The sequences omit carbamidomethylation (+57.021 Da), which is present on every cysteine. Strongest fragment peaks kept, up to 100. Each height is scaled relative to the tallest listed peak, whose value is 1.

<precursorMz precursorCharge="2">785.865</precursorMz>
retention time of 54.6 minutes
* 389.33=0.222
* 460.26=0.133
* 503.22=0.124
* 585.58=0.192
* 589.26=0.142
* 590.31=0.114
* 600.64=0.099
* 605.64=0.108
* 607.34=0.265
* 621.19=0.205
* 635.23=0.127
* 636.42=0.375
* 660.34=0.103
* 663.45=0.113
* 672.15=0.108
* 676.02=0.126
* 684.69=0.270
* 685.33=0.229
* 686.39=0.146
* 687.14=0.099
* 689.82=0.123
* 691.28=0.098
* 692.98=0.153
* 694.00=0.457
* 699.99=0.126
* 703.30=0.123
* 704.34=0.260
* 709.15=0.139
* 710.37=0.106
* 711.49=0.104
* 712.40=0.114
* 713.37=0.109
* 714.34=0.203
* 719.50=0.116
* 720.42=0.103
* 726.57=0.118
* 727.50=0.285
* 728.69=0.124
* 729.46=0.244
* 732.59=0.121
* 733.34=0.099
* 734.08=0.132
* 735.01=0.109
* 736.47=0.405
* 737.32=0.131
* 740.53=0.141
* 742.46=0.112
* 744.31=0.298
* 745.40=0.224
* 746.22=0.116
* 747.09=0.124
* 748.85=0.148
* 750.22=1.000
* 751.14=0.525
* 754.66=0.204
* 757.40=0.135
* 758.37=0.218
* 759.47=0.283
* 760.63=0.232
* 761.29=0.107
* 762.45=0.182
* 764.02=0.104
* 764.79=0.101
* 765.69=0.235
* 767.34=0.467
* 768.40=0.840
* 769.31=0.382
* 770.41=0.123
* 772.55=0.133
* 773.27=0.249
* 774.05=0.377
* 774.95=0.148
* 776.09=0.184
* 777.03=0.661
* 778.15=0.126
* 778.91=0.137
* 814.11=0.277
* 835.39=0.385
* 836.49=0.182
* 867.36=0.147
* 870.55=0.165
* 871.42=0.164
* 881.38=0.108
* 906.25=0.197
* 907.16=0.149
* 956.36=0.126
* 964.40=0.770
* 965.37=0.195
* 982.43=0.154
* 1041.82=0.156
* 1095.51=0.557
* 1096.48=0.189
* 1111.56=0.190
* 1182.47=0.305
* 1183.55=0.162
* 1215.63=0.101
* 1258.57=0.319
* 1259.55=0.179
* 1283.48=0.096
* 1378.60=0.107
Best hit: LAQYMEMDEATLR - 99%
Formula: C66H107N17O23S2 | Monoisotopic mass: 1569.7167 Da | Bonds covered: 11 of 12 | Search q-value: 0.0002 | Measured neutral mass: 1569.715 Da | Stretches of unproven order: L12-R13
Labelled peaks:
| m/z | ion |
|---|---|
| 389.33 | y3 |
| 460.26 | y4 |
| 704.34 | y6 |
| 835.39 | y7 |
| 964.40 | y8 |
| 1095.51 | y9 |
| 1258.57 | y10 |
| 694.00 | y11++ |
| 729.46 | y12++ |
| 607.34 | b5 |
| 736.47 | b6 |
| 867.36 | b7 |
| 982.43 | b8 |
| 1182.47 | b10 |
| 1283.48 | b11 |
| 1378.60 | b12-H2O |
| 589.26 | b5-H2O or y5 |
| 777.03 | prec-H2O++ |
| 737.32 | b6 13C |
| 836.49 | y7 13C |
| 1096.48 | y9 13C |
| 1183.55 | b10 13C |
| 1259.55 | y10 13C |

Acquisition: The proteins were cleaved with trypsin. Fragmentation = CID. Fragments were measured at unit resolution, so match them within 0.5 m/z.